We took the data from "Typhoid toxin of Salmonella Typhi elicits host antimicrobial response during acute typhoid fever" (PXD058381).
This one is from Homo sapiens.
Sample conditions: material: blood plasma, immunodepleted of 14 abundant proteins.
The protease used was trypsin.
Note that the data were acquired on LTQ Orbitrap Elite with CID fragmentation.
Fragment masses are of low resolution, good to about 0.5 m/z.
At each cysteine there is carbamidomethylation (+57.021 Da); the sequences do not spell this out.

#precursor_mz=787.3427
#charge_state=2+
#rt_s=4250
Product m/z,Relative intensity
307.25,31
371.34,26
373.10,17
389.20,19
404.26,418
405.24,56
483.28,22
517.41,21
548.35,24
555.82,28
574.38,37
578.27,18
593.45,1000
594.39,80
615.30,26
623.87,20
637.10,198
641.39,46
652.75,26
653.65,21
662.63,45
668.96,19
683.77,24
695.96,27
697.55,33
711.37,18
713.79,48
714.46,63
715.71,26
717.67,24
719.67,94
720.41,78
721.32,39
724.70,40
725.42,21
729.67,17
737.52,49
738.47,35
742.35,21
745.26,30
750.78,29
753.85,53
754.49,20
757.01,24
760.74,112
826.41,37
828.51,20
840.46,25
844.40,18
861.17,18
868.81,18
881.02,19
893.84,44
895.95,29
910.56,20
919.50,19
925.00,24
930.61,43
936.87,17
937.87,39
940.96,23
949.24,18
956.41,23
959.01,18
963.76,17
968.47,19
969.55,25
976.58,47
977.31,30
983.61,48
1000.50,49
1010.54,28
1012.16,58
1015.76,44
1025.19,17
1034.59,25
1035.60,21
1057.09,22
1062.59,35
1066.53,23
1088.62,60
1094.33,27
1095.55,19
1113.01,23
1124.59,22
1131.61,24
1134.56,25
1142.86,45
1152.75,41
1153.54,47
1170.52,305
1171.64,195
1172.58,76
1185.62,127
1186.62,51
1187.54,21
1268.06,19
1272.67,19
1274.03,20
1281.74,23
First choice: (fo)-WSSPPQCEGLPCK
Probability correct: 0.85
Cleavages seen: 8 of 12; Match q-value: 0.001; Protein: Complement factor H (CFH, P08603); Position in protein: 920-932; Observed mass: 1572.671 Da; Stretches of unproven order: W1-S2, P5-Q6, C7-E8, C12-K13
Identified fragments: y2 at 307.25 | y3 at 404.26 | y3 isotope at 405.24 | y4 at 517.41 | y5 at 574.38 | y10^2+ at 593.45 | y11^2+ at 637.10 | b6 at 711.37 | b8 at 1000.50 | y9 at 1088.62 | b10-17 at 1153.54 | b10 at 1170.52 | b10 isotope at 1171.64 | y10 at 1185.62 | y10 isotope at 1186.62